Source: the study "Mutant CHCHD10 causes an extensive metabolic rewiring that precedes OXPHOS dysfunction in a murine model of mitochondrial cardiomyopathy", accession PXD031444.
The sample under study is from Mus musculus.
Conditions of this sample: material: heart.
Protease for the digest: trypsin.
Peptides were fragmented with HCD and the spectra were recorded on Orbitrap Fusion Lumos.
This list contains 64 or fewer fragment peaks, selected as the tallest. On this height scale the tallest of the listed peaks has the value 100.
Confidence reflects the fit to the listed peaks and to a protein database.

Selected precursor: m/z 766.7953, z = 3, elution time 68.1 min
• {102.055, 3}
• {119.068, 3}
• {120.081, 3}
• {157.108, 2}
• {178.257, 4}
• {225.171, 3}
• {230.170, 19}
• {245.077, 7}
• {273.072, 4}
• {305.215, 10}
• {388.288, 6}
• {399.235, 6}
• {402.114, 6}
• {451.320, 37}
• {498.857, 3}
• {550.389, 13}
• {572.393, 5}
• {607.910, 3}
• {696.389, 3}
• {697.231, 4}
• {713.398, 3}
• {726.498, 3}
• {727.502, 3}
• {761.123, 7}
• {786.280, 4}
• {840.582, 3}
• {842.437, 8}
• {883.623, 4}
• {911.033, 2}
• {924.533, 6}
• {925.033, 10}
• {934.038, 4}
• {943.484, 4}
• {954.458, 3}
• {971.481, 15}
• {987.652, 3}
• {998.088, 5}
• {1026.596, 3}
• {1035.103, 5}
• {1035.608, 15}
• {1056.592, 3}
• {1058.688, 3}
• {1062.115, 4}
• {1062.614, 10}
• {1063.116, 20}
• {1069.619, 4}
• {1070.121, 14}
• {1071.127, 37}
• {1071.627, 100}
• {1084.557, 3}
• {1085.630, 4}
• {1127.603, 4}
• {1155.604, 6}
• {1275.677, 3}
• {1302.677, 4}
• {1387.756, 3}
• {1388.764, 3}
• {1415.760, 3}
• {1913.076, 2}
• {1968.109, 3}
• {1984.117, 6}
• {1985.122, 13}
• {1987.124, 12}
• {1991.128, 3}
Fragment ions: 451.320: y1+ +K(+304.21) | 883.623: y2+ +K(+304.21) | 498.857: y3++ +L | 572.393: y4++ +F | 607.910: y5++ +A | 399.235: b3+ +RIE | 713.398: b6+ +SLN | 842.437: b7+ +E | 971.481: b8+ +E | 1084.557: b9+ +I | 1155.604: b10+ +A | 1302.677: b11+ +F | 1415.760: b12+ +L | 924.533: b13++ +K(+304.21) | 1063.116: y13-NH3++ | 954.458: b8-NH3+ | 943.484: a8+ | 1127.603: a10+ | 1387.756: a12+ | 761.123: precursor-NH3+++ | 102.055: imm(E) | 120.081: imm(F) | 305.215: intact tag | 925.033: b13++ 13C | 1388.764: a12+ 13C
Top hit: RIESLNEEIAFLK(+304.21)K(+304.21)
Confidence in the match: 99%
Could also be: n/a
PTMs: a TMTpro tag on K13 and a TMTpro tag on K14
Calculated mass: 2297.3604 Da
Mass error: +1.6 ppm
Matched intensity: 34%
Protein match: Desmin (Des, P31001)
Position in protein: 227-240
Measured neutral mass: 2297.364 Da